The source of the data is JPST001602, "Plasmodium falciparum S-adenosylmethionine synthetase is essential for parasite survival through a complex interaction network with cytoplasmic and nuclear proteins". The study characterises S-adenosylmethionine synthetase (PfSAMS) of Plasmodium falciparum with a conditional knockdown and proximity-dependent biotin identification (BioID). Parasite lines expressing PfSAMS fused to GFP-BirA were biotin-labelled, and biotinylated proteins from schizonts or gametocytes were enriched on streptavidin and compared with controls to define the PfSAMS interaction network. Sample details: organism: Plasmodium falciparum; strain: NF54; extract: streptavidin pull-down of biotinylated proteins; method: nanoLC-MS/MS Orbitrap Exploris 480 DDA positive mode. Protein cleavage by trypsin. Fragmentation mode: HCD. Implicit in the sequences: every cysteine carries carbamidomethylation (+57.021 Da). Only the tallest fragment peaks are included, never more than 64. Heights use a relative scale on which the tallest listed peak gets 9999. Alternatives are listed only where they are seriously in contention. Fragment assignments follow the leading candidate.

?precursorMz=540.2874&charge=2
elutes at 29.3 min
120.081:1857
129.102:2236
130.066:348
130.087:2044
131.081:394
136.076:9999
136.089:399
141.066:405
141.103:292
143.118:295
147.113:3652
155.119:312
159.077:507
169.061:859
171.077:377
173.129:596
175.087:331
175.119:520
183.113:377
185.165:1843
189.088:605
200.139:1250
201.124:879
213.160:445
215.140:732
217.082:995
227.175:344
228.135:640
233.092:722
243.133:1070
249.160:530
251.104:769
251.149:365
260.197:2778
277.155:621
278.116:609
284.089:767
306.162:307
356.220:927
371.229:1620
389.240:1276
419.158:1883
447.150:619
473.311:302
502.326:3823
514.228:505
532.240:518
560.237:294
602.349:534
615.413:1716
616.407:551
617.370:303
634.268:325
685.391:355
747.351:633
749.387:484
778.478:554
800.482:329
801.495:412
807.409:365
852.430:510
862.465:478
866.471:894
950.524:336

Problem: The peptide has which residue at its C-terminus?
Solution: Lysine, K.

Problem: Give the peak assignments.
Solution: 129.102 [y1-18], 130.087 [y1-17], 136.076 [immonium Y], 147.113 [y1], 159.077 [a2], 169.061 [b2-18], 215.140 [int IE-28], 227.175 [int II], 243.133 [int IE], 249.160 [int YI-28], 260.197 [y2], 277.155 [int YI], 284.089 [b3-18], 356.220 [int IIE], 371.229 [y3-18], 389.240 [y3], 447.150 [b4-18], 502.326 [y4], 560.237 [b5-18], 615.413 [y5], 778.478 [y6], 950.524 [y8]

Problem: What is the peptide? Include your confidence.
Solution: EGDYIIEIK 0.99